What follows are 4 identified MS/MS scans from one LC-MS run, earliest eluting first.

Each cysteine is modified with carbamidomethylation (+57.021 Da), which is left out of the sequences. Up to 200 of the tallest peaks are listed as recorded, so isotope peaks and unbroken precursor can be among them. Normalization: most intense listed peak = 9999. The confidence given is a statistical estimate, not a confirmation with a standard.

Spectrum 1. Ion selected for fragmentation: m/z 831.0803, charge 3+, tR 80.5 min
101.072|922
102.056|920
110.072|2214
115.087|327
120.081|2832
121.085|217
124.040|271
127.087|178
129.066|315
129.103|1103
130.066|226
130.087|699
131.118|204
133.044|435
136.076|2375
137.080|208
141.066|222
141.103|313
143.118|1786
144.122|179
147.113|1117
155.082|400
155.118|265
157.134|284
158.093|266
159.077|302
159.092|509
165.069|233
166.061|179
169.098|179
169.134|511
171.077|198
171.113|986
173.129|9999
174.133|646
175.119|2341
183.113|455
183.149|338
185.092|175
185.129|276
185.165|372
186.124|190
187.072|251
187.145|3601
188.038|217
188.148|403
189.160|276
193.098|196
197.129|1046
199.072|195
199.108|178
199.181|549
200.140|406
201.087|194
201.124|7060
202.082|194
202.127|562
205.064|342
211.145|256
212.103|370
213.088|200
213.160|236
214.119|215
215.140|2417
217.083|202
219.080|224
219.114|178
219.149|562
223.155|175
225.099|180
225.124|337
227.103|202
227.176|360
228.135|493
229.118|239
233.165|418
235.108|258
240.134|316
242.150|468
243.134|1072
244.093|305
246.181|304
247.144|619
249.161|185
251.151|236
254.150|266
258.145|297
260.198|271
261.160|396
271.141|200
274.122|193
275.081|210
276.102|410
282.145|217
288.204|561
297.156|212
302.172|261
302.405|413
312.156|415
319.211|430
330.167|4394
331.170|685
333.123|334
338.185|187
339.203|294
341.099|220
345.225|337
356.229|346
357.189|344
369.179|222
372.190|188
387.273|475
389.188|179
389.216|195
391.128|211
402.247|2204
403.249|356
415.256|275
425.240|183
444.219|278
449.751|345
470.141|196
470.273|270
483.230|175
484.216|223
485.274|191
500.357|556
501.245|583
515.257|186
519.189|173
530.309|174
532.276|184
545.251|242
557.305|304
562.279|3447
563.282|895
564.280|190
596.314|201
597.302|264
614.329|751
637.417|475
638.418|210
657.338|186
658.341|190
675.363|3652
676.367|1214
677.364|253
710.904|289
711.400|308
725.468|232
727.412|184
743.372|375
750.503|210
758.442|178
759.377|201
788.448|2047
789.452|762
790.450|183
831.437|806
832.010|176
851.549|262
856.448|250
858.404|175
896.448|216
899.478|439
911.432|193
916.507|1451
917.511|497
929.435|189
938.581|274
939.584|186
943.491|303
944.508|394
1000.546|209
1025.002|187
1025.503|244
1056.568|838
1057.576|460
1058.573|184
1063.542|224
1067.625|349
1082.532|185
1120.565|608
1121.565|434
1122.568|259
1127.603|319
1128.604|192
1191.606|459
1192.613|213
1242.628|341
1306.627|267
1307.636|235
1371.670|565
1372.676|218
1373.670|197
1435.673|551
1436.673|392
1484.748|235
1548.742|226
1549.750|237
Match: SLEIGSNK(+114.04)IEDAGM(+15.99)QLLCGGLR
Confidence: 99%
Annotated peaks:
  175.119 y1
  288.204 y2
  345.225 y3
  402.247 y4
  562.279 y5
  675.363 y6
  338.185 y6++
  788.448 y7
  916.507 y8
  1063.542 y9
  532.276 y9++
  1120.565 y10
  1191.606 y11
  1306.627 y12
  1435.673 y13
  1548.742 y14
  1025.002 y18++
  201.124 b2
  330.167 b3
  943.491 b8
  1056.568 b9
  1371.670 b12
  158.093 y1-NH3
  545.251 y5-NH3
  658.341 y6-NH3
  899.478 y8-NH3
  1127.603 y11-CH4SO
  1242.628 y12-CH4SO
  1484.748 y14-CH4SO
  183.113 b2-H2O
  312.156 b3-H2O
  425.240 b4-H2O
  173.129 a2
  302.172 a3
  129.066 int AG
  143.118 int IG-CO
  159.077 int DA-CO
  171.113 int IG
  187.072 int DA
  199.181 int LL-CO
  202.082 int SN
  205.064 int GM(+15.99)
  215.140 int LE-CO
  225.124 int LE-H2O
  227.176 int LL
  228.135 int GGL
  240.134 int IGS-H2O
  242.150 int QL
  243.134 int LE
  244.093 int DAG
  258.145 int IGS
  274.122 int LC
  275.081 int CGG
  276.102 int M(+15.99)Q
  333.123 int GM(+15.99)Q
  356.229 int K(+114.04)I
  357.189 int NK(+114.04)
  372.190 int IGSN
  389.188 int M(+15.99)QL
  391.128 int DAGM(+15.99)
  444.219 int SNK(+114.04)
  470.273 int NK(+114.04)I
  485.274 int K(+114.04)IE
  501.245 int GSNK(+114.04)
  557.305 int SNK(+114.04)I
  101.072 imm. Q
  102.056 imm. E
  133.044 imm. C(cam)
  144.122 int IG-CO isotope
  174.133 a2 isotope
  202.127 b2 isotope
  331.170 b3 isotope
  403.249 y4 isotope
  563.282 y5 isotope
  676.367 y6 isotope
  677.364 y6 2nd isotope
  789.452 y7 isotope
  790.450 y7 2nd isotope
  917.511 y8 isotope
  1025.503 y18++ isotope
  1057.576 b9 isotope
  1058.573 b9 2nd isotope
  1121.565 y10 isotope
  1122.568 y10 2nd isotope
  1128.604 y11-CH4SO isotope
  1192.613 y11 isotope
  1307.636 y12 isotope
  1372.676 b12 isotope
  1373.670 b12 2nd isotope
  1436.673 y13 isotope
  1549.750 y14 isotope

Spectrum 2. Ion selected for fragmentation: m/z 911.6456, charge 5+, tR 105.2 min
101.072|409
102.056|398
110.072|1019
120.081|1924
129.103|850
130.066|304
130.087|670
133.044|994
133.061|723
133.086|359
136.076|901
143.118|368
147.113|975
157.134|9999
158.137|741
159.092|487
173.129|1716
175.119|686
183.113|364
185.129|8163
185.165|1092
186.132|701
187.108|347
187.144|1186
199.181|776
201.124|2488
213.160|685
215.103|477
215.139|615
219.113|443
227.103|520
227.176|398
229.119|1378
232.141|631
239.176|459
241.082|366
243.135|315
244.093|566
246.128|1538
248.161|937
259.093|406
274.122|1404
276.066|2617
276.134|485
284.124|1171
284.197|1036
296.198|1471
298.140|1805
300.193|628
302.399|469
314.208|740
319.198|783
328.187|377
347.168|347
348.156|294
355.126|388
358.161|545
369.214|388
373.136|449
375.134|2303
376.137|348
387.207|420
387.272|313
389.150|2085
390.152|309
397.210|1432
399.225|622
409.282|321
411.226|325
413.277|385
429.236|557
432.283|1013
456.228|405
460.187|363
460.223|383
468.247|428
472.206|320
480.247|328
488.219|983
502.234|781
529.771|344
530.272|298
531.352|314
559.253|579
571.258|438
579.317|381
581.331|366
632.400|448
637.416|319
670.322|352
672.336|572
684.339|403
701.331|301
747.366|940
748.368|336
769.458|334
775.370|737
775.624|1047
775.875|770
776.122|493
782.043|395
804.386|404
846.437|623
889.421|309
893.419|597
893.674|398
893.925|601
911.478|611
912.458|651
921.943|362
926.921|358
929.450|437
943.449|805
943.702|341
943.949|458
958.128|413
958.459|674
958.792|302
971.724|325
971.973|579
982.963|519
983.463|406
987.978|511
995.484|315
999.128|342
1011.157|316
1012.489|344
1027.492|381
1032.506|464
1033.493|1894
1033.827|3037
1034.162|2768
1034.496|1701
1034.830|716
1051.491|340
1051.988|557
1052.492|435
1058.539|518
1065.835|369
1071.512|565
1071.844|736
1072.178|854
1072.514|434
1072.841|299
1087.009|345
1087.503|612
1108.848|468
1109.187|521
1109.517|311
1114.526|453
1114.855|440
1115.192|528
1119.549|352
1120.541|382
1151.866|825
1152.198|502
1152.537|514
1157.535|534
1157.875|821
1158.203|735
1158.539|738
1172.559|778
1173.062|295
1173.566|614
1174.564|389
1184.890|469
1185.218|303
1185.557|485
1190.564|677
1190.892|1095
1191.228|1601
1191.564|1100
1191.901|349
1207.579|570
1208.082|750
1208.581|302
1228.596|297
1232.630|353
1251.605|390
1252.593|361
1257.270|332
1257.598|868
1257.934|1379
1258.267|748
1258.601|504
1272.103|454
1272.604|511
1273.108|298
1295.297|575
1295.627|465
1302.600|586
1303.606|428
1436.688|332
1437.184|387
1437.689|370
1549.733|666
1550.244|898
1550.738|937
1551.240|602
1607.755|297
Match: AIVDCIISIVEENPESK(+114.04)EAGLAHLCEFIEDCEHTVLATK
Confidence: 99%
Annotated peaks:
  147.113 y1
  248.161 y2
  319.198 y3
  432.283 y4
  531.352 y5
  632.400 y6
  769.458 y7
  1058.539 y9
  529.771 y9++
  1302.600 y11
  982.963 y16++
  1051.491 y17++
  701.331 y17+++
  1087.009 y18++
  1207.579 y21++
  1272.103 y22++
  1436.688 y24++
  958.128 y24+++
  1549.733 y26++
  1033.493 y26+++
  1071.512 y27+++
  1114.526 y28+++
  1157.535 y29+++
  1190.564 y30+++
  1257.270 y32+++
  185.129 b2
  284.197 b3
  399.225 b4
  559.253 b5
  672.336 b6
  129.103 y1-H2O
  130.087 y1-NH3
  157.134 a2
  296.198 int IIS-H2O
  300.193 int SIV
  314.208 int IIS
  328.187 int IVD
  355.126 int EEN-H2O
  358.161 int VEE
  373.136 int EEN
  375.134 int VDC
  387.207 int CII
  389.150 int DCI
  413.277 int ISIV
  429.236 int SIVE
  472.206 int VEEN
  488.219 int IVDC
  502.234 int DCII
  102.056 imm. E
  110.072 imm. H
  120.081 imm. F
  133.044 imm. C(cam)
  158.137 a2 isotope
  186.132 b2 isotope
  376.137 int VDC isotope
  390.152 int DCI isotope
  530.272 y9++ isotope
  958.459 y24+++ isotope
  958.792 y24+++ 2nd isotope
  983.463 y16++ isotope
  1033.827 y26+++ isotope
  1034.162 y26+++ 2nd isotope
  1034.496 y26+++ 3rd isotope
  1051.988 y17++ isotope
  1052.492 y17++ 2nd isotope
  1071.844 y27+++ isotope
  1072.178 y27+++ 2nd isotope
  1072.514 y27+++ 3rd isotope
  1087.503 y18++ isotope
  1114.855 y28+++ isotope
  1115.192 y28+++ 2nd isotope
  1157.875 y29+++ isotope
  1158.203 y29+++ 2nd isotope
  1158.539 y29+++ 3rd isotope
  1190.892 y30+++ isotope
  1191.228 y30+++ 2nd isotope
  1191.564 y30+++ 3rd isotope
  1208.082 y21++ isotope
  1208.581 y21++ 2nd isotope
  1257.598 y32+++ isotope
  1257.934 y32+++ 2nd isotope
  1258.267 y32+++ 3rd isotope
  1272.604 y22++ isotope
  1273.108 y22++ 2nd isotope
  1303.606 y11 isotope
  1437.184 y24++ isotope
  1437.689 y24++ 2nd isotope
  1550.244 y26++ isotope
  1550.738 y26++ 2nd isotope
  1551.240 y26++ 3rd isotope

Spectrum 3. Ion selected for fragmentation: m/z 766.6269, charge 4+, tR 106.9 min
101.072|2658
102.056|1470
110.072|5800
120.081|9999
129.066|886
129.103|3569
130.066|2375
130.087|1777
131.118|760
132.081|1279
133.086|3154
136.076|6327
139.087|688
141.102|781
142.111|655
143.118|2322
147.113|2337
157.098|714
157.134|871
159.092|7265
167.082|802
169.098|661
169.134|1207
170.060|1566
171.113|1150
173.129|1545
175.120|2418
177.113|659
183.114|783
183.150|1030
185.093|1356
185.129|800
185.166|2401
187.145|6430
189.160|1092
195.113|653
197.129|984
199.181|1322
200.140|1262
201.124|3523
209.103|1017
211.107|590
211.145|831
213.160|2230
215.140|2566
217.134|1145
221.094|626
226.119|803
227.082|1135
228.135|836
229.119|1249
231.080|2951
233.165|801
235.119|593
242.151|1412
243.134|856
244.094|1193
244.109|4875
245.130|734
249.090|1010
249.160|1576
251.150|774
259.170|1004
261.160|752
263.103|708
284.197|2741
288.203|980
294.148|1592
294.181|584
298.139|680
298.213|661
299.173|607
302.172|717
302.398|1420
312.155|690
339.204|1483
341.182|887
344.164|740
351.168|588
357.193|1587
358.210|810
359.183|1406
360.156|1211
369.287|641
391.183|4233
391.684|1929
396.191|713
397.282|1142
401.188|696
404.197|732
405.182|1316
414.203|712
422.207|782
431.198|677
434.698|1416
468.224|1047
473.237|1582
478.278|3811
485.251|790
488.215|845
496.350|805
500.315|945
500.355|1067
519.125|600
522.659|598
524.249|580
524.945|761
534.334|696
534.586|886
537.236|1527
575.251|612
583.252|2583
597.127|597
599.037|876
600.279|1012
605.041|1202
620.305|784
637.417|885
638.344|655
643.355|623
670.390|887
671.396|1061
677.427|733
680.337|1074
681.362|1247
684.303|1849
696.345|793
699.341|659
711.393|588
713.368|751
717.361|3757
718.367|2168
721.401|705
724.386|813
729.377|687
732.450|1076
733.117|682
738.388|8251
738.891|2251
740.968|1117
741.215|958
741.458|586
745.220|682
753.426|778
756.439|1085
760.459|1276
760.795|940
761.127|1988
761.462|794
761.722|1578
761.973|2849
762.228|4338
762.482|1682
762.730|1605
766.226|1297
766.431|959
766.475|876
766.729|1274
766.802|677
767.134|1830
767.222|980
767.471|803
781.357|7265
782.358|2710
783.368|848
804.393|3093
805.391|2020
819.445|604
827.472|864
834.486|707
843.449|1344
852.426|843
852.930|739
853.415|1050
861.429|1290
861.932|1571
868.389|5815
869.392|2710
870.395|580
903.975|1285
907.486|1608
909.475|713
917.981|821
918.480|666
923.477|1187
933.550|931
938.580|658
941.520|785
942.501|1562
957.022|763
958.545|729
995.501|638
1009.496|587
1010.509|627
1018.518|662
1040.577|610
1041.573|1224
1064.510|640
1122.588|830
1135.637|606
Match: WGLQDIDTIIDHASVGIM(+15.99)TLSPFDQM(+15.99)K
Confidence: 90%
Annotated peaks:
  147.113 y1
  294.148 y2
  422.207 y3
  537.236 y4
  684.303 y5
  781.357 y6
  391.183 y6++
  868.389 y7
  434.698 y7++
  244.109 b2
  357.193 b3
  485.251 b4
  600.279 b5
  713.368 b6
  861.429 b16++
  917.981 b17++
  129.103 y1-H2O
  130.087 y1-NH3
  358.210 y3-CH4SO
  404.197 y3-H2O
  405.182 y3-NH3
  473.237 y4-CH4SO
  620.305 y5-CH4SO
  717.361 y6-CH4SO
  359.183 y6-CH4SO++
  804.393 y7-CH4SO
  1018.518 y9-CH4SO
  1064.510 y9-H2O
  468.224 b4-NH3
  583.252 b5-NH3
  852.426 b16-H2O++
  299.173 int GLQ
  302.172 int TLS
  360.156 int PFD
  488.215 int PFDQ
  101.072 imm. Q
  110.072 imm. H
  120.081 imm. F
  159.092 imm. W
  391.684 y6++ isotope
  718.367 y6-CH4SO isotope
  782.358 y6 isotope
  783.368 y6 2nd isotope
  805.391 y7-CH4SO isotope
  852.930 b16-H2O++ isotope
  861.932 b16++ isotope
  869.392 y7 isotope
  870.395 y7 2nd isotope
  918.480 b17++ isotope
Likely also present: VLAILVNIFGGIM(+15.99)R/2 at m/z 766.46, with y1 175.120, b2 213.160, b3 284.197, b4 397.282, y8 923.477, y10 1135.637

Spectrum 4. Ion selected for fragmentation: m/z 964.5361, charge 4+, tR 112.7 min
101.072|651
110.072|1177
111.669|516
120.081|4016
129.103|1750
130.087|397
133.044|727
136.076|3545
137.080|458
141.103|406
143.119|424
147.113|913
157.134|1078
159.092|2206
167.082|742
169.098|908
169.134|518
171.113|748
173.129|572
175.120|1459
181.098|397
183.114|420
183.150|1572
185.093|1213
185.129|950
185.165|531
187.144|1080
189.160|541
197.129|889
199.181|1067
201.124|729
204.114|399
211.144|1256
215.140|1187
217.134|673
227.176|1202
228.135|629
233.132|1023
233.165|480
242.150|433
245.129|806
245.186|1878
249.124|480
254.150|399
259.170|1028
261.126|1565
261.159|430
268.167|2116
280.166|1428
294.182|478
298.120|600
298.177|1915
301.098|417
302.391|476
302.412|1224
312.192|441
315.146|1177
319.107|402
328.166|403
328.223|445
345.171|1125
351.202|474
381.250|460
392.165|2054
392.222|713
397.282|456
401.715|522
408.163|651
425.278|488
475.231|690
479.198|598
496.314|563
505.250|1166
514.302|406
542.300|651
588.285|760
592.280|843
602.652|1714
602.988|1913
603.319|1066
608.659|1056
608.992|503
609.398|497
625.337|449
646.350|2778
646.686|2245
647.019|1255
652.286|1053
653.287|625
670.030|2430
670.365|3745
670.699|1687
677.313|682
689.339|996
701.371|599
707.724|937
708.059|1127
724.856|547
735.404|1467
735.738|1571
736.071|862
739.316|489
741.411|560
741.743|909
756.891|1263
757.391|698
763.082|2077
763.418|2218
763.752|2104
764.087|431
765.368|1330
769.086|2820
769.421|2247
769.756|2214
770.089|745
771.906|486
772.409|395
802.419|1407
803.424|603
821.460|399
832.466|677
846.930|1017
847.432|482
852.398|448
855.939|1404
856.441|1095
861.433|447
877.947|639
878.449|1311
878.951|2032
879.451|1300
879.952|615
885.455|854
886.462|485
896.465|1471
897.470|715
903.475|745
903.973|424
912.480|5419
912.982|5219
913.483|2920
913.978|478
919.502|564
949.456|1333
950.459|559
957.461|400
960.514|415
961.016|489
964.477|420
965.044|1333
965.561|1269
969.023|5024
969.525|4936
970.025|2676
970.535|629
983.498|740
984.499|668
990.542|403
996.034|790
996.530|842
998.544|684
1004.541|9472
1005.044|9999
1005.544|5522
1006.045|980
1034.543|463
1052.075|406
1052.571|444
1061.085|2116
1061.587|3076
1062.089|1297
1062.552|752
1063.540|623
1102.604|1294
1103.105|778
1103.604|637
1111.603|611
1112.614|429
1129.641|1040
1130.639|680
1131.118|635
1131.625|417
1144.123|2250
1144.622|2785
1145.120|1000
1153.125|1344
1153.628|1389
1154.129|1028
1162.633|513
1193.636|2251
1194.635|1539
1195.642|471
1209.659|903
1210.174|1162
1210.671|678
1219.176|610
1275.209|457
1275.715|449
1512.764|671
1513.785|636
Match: WQFEHTKPTPFLPTLIALTTLLLPISPFM(+15.99)LM(+15.99)IL
Confidence: 90%
Annotated peaks:
  245.186 y2
  392.222 y3
  896.465 y7
  983.498 y8
  1193.636 y10
  315.146 b2
  957.461 b7
  1512.764 b12
  756.891 b12++
  855.939 b14++
  912.480 b15++
  608.659 b15+++
  969.023 b16++
  646.350 b16+++
  1004.541 b17++
  670.030 b17+++
  1061.085 b18++
  707.724 b18+++
  1111.603 b19++
  741.411 b19+++
  1275.209 b22++
  227.176 y2-H2O
  328.223 y3-CH4SO
  832.466 y7-CH4SO
  919.502 y8-CH4SO
  1129.641 y10-CH4SO
  298.120 b2-NH3
  846.930 b14-H2O++
  903.475 b15-H2O++
  960.514 b16-NH3++
  996.034 b17-NH3++
  1052.075 b18-H2O++
  1102.604 b19-H2O++
  1153.125 b20-H2O++
  1209.659 b21-H2O++
  157.134 int IA-CO
  167.082 int SP-H2O
  173.129 int IS-CO
  183.114 int IS-H2O
  183.150 int LP-CO
  185.093 int SP
  185.129 int IA
  187.144 int TL-CO
  197.129 int TL-H2O
  201.124 int IS
  211.144 int LP
  215.140 int TL
  217.134 int PF-CO
  233.132 int M(+15.99)L-CO
  233.165 int FL-CO
  245.129 int PF
  261.126 int M(+15.99)L
  261.159 int FL
  280.166 int PIS-H2O
  294.182 int LPT-H2O
  298.177 int PIS
  312.192 int LPT
  392.165 int PFM(+15.99)
  408.163 int M(+15.99)LM(+15.99)
  425.278 int LPTL
  479.198 int SPFM(+15.99)
  496.314 int PTLIA
  505.250 int PFM(+15.99)L
  542.300 int PISPF
  609.398 int PTLIAL
  652.286 int PFM(+15.99)LM(+15.99)
  689.339 int PISPFM(+15.99)
  765.368 int PFM(+15.99)LM(+15.99)I
  101.072 imm. Q
  110.072 imm. H
  120.081 imm. F
  159.092 imm. W
  608.992 b15+++ isotope
  646.686 b16+++ isotope
  647.019 b16+++ 2nd isotope
  653.287 int PFM(+15.99)LM(+15.99) isotope
  670.365 b17+++ isotope
  670.699 b17+++ 2nd isotope
  708.059 b18+++ isotope
  741.743 b19+++ isotope
  757.391 b12++ isotope
  847.432 b14-H2O++ isotope
  856.441 b14++ isotope
  897.470 y7 isotope
  903.973 b15-H2O++ isotope
  912.982 b15++ isotope
  913.483 b15++ 2nd isotope
  913.978 b15++ 3rd isotope
  961.016 b16-NH3++ isotope
  969.525 b16++ isotope
  970.025 b16++ 2nd isotope
  970.535 b16++ 3rd isotope
  984.499 y8 isotope
  996.530 b17-NH3++ isotope
  1005.044 b17++ isotope
  1005.544 b17++ 2nd isotope
  1006.045 b17++ 3rd isotope
  1052.571 b18-H2O++ isotope
  1061.587 b18++ isotope
  1062.089 b18++ 2nd isotope
  1103.105 b19-H2O++ isotope
  1103.604 b19-H2O++ 2nd isotope
  1130.639 y10-CH4SO isotope
  1153.628 b20-H2O++ isotope
  1154.129 b20-H2O++ 2nd isotope
  1194.635 y10 isotope
  1195.642 y10 2nd isotope
  1275.715 b22++ isotope

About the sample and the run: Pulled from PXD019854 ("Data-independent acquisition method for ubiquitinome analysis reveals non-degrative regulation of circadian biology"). Material from Homo sapiens was analysed. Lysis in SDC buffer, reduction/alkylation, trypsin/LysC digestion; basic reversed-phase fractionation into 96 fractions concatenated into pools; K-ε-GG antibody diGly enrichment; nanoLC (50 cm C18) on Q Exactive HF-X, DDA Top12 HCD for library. Sample conditions: strain: U2OS; material: cells; treatment: MG132 (proteasome inhibitor); dose: 10 µM; time: 4 h; medium: DMEM with 10% fetal bovine serum; extract: diGly (K-ε-GG) antibody enrichment; fraction: pool P2. Digest: trypsin. Fragmentation used: HCD.